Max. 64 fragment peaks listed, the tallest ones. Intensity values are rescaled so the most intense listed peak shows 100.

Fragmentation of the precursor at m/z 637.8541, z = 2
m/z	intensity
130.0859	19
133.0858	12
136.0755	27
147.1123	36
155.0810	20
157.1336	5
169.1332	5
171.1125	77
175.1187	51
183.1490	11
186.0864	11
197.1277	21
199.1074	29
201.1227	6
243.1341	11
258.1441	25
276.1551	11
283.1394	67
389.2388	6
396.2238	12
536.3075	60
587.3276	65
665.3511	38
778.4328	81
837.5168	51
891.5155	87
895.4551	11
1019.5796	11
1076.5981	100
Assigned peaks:
* 130.09 = y1-NH3
* 147.11 = y1
* 155.08 = internal PG
* 171.11 = a2
* 186.09 = internal GQ
* 199.11 = b2
* 243.13 = internal LE
* 258.14 = y2-H2O
* 276.16 = y2
* 283.14 = internal PGQ
* 389.24 = y3
* 396.22 = internal PGQL
* 536.31 = y4
* 587.33 = y10 2+
* 665.35 = y5
* 778.43 = y6
* 891.52 = y7
* 1019.58 = y8
* 1076.60 = y9
Candidates:
- TPGQLLEFLEK, 0.99
PTMs: none
Formula: C59H95N13O18
Monoisotopic mass: 1273.6918 Da
Intensity explained: 79%
Cleavages seen: 10 of 10
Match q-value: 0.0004
Order not fixed by the main ion series: none

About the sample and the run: Dental calculus demineralized, proteins extracted with a modified SP3 protocol, digested and analysed by LC-MS/MS on a Thermo Q Exactive. Experimental condition: organism: Homo sapiens (ancient); material: dental calculus; extract: demineralized, SP3 protein extraction. Digestion enzyme: trypsin. Which instrument? Q Exactive.